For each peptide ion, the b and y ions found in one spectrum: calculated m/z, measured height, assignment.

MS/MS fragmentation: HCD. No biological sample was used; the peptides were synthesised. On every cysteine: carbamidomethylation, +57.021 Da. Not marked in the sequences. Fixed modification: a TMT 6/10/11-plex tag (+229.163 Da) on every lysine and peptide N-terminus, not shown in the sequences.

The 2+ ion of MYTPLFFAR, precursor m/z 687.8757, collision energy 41
[
175.119|820 y1
246.156|130 y2
361.211|590 b1
393.224|110 y3
524.274|510 b2
540.293|100 y4
625.322|1000 b3
653.377|30 y5
722.374|20 b4
750.430|360 y6
835.459|620 b5
851.477|110 y7
982.527|200 b6
1014.541|240 y8
1129.595|30 b7
]

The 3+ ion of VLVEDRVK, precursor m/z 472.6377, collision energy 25
[
316.226|390 y3^2
329.239|30 b1
373.740|1000 y4^2
376.276|140 y1
442.323|70 b2
471.285|120 b6^2
475.344|100 y2
487.795|20 y6^2
520.819|40 b7^2
541.391|80 b3
544.337|50 y7^2
670.434|440 b4
785.461|110 b5
]

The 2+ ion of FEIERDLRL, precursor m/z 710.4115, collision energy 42
[
132.102|10 y1
288.203|1000 y2
377.239|220 b1
401.287|870 y3
452.758|20 b5^2
457.775|10 y7^2
506.281|410 b2
510.272|130 b6^2
516.314|70 y4
566.814|40 b7^2
619.365|170 b3
644.864|100 b8^2
672.415|30 y5
748.408|180 b4
801.458|20 y6
904.509|80 b5
1019.536|200 b6
]

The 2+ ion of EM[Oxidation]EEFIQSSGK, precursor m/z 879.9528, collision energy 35
[
359.213|890 b1
376.276|330 y1
433.297|510 y2
506.248|90 b2
520.329|590 y3
607.361|880 y4
635.291|100 b3
735.420|1000 y5
764.333|260 b4
911.402|370 b5
995.572|580 y7
1024.486|230 b6
1124.615|390 y8
1152.544|160 b7
1239.576|50 b8
1253.657|280 y9
1326.609|40 b9
1383.630|30 b10
1400.693|50 y10
]

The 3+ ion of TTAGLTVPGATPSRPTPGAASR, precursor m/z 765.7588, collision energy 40
[
175.119|567 y1
262.151|58 y2
279.653|29 y6^2
330.177|10 y7^2
331.218|365 b1
333.188|38 y3
404.225|19 y4
432.266|260 b2
456.754|38 y9^2
461.247|38 y5
500.270|19 y10^2
503.303|260 b3
548.797|115 y11^2
558.299|250 y6
560.324|721 b4
599.320|87 y12^2
634.839|38 y13^2
659.347|48 y7
663.350|48 y14^2
673.408|731 b5
711.876|481 y15^2
756.400|1000 y8
761.410|115 y16^2
770.438|77 b14^2
774.456|961 b6
811.934|154 y17^2
868.476|77 y18^2
869.488|29 b16^2
873.524|394 b7
896.987|202 y19^2
932.505|192 y20^2
982.044|29 b19^2
983.029|250 y21^2
1017.563|38 b20^2
1027.599|48 b9
1061.079|154 b21^2
1096.586|48 y11
1098.636|48 b10
1199.683|38 b11
1422.745|96 y15
]

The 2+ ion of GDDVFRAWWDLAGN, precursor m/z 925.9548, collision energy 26
[
402.219|143 b2
517.246|286 b3
739.357|1000 b10^2
795.899|286 b11^2
831.417|428 b12^2
859.928|286 b13^2
]

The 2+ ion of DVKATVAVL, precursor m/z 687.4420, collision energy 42
[
132.102|20 y1
231.170|70 y2
345.197|270 b1
436.784|250 b4^2
444.266|120 b2
487.308|1000 b5^2
536.842|800 b6^2
572.361|700 b7^2
573.361|130 y6
621.895|70 b8^2
801.523|40 b3
872.561|40 b4
930.619|20 y7
973.608|40 b5
1029.687|20 y8
1072.677|20 b6
1143.714|30 b7
]

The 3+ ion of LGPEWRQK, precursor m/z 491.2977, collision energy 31
[
343.254|50 b1
376.276|90 y1
400.276|70 b2
423.761|1000 y4^2
484.779|70 b6^2
504.334|120 y2
536.809|20 y6^2
548.809|20 b7^2
565.319|90 y7^2
626.371|450 b4
812.450|20 b5
]

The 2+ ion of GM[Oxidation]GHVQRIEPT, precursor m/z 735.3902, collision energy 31
[
120.066|20 y1
217.118|310 y2
287.192|60 b1
346.161|20 y3
428.221|20 b6^2
434.227|50 b2
491.249|30 b3
506.271|140 b7^2
562.813|100 b8^2
615.346|30 y5
627.335|1000 b9^2
628.307|40 b4
675.861|90 b10^2
727.376|170 b5
743.405|60 y6
842.473|60 y7
855.434|20 b6
979.532|30 y8
1036.553|90 y9
1183.589|10 y10
1253.662|40 b9
]

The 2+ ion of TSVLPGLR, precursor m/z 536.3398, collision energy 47
[
175.119|1000 y1
288.203|50 y2
331.218|210 b1
345.224|30 y3
418.250|800 b2
442.277|360 y4
517.318|820 b3
555.361|80 y5
630.402|410 b4
654.430|30 y6
727.455|20 b5
741.462|90 y7
784.477|100 b6
]